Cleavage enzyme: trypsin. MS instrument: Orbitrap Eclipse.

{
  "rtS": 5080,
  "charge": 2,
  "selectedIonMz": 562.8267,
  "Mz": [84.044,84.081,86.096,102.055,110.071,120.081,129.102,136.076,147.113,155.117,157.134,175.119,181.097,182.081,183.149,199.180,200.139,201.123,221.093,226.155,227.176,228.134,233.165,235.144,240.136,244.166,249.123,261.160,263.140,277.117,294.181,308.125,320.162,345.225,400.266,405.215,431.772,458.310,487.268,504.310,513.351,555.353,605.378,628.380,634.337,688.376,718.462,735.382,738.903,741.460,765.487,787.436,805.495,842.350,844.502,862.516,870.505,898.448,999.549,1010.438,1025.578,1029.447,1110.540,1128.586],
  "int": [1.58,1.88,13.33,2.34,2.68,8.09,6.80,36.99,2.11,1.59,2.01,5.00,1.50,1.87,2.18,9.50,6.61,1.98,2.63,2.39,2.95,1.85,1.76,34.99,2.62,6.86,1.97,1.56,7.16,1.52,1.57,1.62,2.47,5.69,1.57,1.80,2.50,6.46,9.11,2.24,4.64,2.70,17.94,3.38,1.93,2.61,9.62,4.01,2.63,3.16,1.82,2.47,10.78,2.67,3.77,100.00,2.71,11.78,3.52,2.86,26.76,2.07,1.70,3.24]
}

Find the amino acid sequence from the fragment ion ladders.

A neutral mass of 1123.639 Da follows from the precursor at m/z 562.8267 with charge 2+.

Beginning at water plus a proton (19.018), read the y ions from the C-terminus:
y1 175.119: +156.101 = R
y3 345.225: +170.106 = possibly A + V, or G + L/I
y4 458.310: +113.085 = L/I
y5 605.378: +147.068 = F
y6 718.462: +113.084 = L/I
y7 805.495: +87.033 = S
y8 862.516: +57.021 = G
y9 1025.578: +163.062 = Y
Whole peptide (MH+) minus the last y ion: 99.07 = V

b series, read from the N-terminus, beginning at a proton (1.007):
b2 263.140: +262.133 = possibly V + Y
b3 320.162: +57.022 = G

Partial sequence: VYGSLFL[gap 170.106]R. L = Leu or Ile.

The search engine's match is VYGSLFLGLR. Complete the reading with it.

170.106: GL, 170.106 by calculation
The whole peptide comes to 1123.639 Da, against 1123.639 measured.

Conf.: 99%
Annotated peaks:
862.516,y(8)
136.076,imm Y
235.144,a(2)
1025.578,y(9)
605.378,y(5)
86.096,imm L/I
805.495,y(7)
718.462,y(6)
120.081,imm F
263.140,b(2)
458.310,y(4)
345.225,y(3)
175.119,y(1)
844.502,y(8)-H2O
221.093,YG internal
320.162,b(3)
201.123,SL internal
405.215,GSLF internal
233.165,LF-CO internal
308.125,YGS internal
261.160,LF internal